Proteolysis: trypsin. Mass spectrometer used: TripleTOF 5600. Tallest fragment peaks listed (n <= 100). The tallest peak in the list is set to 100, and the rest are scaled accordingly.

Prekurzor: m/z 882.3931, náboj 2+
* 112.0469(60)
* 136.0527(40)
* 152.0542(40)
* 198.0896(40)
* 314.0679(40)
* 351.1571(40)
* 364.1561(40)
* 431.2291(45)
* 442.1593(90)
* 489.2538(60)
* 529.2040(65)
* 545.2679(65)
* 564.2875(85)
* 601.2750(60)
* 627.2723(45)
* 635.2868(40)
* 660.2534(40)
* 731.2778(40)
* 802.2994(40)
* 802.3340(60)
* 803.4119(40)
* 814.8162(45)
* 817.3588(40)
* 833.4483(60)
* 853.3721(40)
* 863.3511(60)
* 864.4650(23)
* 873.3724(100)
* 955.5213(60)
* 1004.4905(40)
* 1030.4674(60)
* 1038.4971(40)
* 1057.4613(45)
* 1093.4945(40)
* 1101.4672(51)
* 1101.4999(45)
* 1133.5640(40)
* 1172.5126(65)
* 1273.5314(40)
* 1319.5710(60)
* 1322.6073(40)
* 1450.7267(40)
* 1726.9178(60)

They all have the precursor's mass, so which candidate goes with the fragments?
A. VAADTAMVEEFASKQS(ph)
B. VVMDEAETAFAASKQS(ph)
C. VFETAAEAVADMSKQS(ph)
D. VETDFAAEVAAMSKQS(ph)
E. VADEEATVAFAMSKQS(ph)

Answer D: VETDFAAEVAAMSKQS(ph). b and y ions that find a matching peak: 2 for A, 4 for B, 3 for C, 7 for D and 4 for E.

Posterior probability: 85%
Other contenders: VETDFAAEVAAMS(ph)KQS, probability 15%
Peak labels (best match):
873.3724  precursor-H2O 2+
1172.5126  y11
529.2040  y4
1319.5710  y12
1101.4672  y10
431.2291  y4-H3PO4
660.2534  y5
731.2778  y6
803.4119  y8-H3PO4
1322.6073  b13